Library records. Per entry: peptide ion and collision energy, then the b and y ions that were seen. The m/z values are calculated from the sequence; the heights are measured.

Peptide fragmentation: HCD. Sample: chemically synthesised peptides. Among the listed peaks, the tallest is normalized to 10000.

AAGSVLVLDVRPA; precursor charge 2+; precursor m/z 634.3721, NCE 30
882.541;10000 y8
769.457;7598 y7
670.388;6602 y6
442.277;5898 y4
557.304;3701 y5
287.135;2000 b4
981.609;2000 y9
187.108;1700 y2
143.081;1400 b2
386.203;1400 b5
499.287;1200 b6
200.103;1000 b3
1125.663;1000 y11
343.209;900 y3
598.356;900 b7
1081.636;700 b11
1068.641;600 y10

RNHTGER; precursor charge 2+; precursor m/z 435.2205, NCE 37
175.119;10000 y1
713.333;3701 y6
599.290;3301 y5
695.322;2700 b6
462.231;2500 y4
271.151;1400 b2
408.210;1400 b3
361.183;1000 y3
300.148;900 y5^2
348.165;900 b6^2
566.279;900 b5
283.643;400 b5^2
357.170;300 y6^2

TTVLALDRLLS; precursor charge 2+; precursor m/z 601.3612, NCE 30
787.467;10000 y7
900.551;7500 y8
716.430;5298 y6
203.103;3799 b2
999.620;3401 y9
983.588;3000 b9
302.171;2900 b3
603.346;2500 y5
870.504;2200 b8
435.756;2000 b8^2
415.255;1100 b4
219.134;900 y2
488.319;800 y4
486.292;500 b5
106.050;400 y1
1096.672;200 b10
450.779;100 y8^2
492.298;100 b9^2
1100.667;100 y10

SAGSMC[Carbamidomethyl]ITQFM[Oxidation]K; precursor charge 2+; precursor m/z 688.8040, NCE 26
943.438;10000 y7
670.323;9102 y5
783.407;5400 y6
1074.478;3999 y8
1218.532;3601 y10
441.217;3401 y3
569.275;3000 y4
159.076;2700 b2
303.130;2600 b4
609.769;2600 y10^2
216.098;1899 b3
537.743;1899 y8^2
294.148;1801 y2
147.113;1700 y1
1161.510;1300 y9
434.170;1100 b5
472.222;1100 y7^2
707.285;1000 b7
645.288;900 y11^2
594.201;800 b6
581.259;700 y9^2
808.333;500 b8
936.391;400 b9
1230.495;400 b11
1083.460;200 b10

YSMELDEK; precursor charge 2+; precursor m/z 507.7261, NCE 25
764.349;10000 y6
851.382;8799 y7
251.103;4600 b2
633.309;3101 y5
276.155;2000 y2
504.266;1700 y4
382.678;900 y6^2
391.182;800 y3
511.186;400 b4
147.113;300 y1
739.297;300 b6
382.143;200 b3
426.194;200 y7^2

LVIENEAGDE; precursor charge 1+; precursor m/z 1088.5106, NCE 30
213.160;10000 b2
698.372;4800 b6
326.244;3401 b3
455.286;3201 b4
391.146;2800 y4
569.329;2000 b5
634.231;1600 y6
520.189;1300 y5
320.109;900 y3
769.409;900 b7
263.087;700 y2
763.274;700 y7
148.060;500 y1

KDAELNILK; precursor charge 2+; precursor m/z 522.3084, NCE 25
915.515;10000 y8
800.488;3501 y7
897.504;3301 b8
147.113;2800 y1
784.420;2500 b7
260.197;1500 y2
244.129;1200 b2
671.336;1000 b6
600.408;900 y5
729.451;700 y6
487.324;600 y4
392.714;500 b7^2
557.293;400 b5
315.166;300 b3
373.281;200 y3
444.209;200 b4
449.256;200 b8^2

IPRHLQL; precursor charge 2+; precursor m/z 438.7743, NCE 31
763.457;10000 y6
504.304;6602 b4
382.232;5298 y6^2
617.388;4800 b5
373.227;3201 b6^2
252.656;1600 b4^2
367.245;1400 b3
666.405;1000 y5
745.447;900 b6
132.102;700 y1
211.144;600 b2
260.160;600 y2
309.198;600 b5^2

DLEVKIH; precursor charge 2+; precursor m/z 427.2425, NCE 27
625.367;10000 y5
496.324;6201 y4
229.118;5898 b2
156.077;4600 y1
369.729;3401 y6^2
397.256;3101 y3
269.161;2700 y2
358.161;2500 b3
313.187;1500 y5^2
457.229;600 b4
698.408;600 b6
248.666;100 y4^2

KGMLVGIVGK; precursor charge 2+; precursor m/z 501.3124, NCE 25
873.523;10000 y9
204.134;5000 y2
798.491;5000 b8
303.203;2500 y3
473.308;2500 y5
699.422;2500 b7